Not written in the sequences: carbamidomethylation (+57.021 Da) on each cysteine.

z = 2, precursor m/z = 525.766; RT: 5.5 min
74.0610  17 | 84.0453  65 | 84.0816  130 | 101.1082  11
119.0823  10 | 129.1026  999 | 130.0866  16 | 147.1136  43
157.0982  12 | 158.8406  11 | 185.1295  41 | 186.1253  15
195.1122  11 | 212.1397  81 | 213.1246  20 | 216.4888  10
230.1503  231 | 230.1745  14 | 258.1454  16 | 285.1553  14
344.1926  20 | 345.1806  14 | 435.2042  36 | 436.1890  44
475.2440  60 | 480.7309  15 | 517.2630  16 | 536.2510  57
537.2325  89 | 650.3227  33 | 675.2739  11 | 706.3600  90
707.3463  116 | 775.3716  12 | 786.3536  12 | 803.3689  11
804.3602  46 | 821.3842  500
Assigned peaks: [(147.11, "y1 +K"), (436.19, "y3 +CQ[Deamidated]"), (537.23, "y4 +T"), (650.32, "y5 +I"), (707.35, "y6 +G"), (821.38, "y7 +N"), (475.24, "y8^2 +K"), (230.15, "b2 +TK"), (344.19, "b3 +N"), (775.37, "b7"), (129.10, "y1-18"), (130.09, "y1-17"), (258.15, "y2-18"), (803.37, "y7-18"), (804.36, "y7-17"), (212.14, "b2-18"), (213.12, "b2-17"), (74.06, "a1"), (517.26, "precursor-17^2"), (285.16, "internal NGI"), (84.08, "imm(K-17)"), (101.11, "imm(K)")]
Best candidate: TKNGITCQ[Deamidated]K [almost certain, 98%]
Modified residues: deamidation on Q8
Chemical formula: C42H75N13O16S
Calculated monoisotopic mass: 1049.5175 Da
Share of listed intensity explained: 86%
Backbone bonds with an ion: 8 of 8
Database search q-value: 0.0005
Protein: Plasminogen (PLG, P00747)
Location: 118-126
Organism: Homo sapiens
Measured neutral mass: 1049.517 Da
Order not fixed by the main ion series: none

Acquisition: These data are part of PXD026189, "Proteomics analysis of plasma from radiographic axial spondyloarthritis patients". Source species: Homo sapiens. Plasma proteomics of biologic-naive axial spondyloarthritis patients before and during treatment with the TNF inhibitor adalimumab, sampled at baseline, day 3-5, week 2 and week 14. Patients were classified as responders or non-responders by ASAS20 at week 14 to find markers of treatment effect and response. The sample: material: depleted plasma; time: baseline; treatment: none (pre-treatment); clinical group: axial spondyloarthritis, responder. The proteins had been digested by trypsin. Spectra from Q Exactive HF.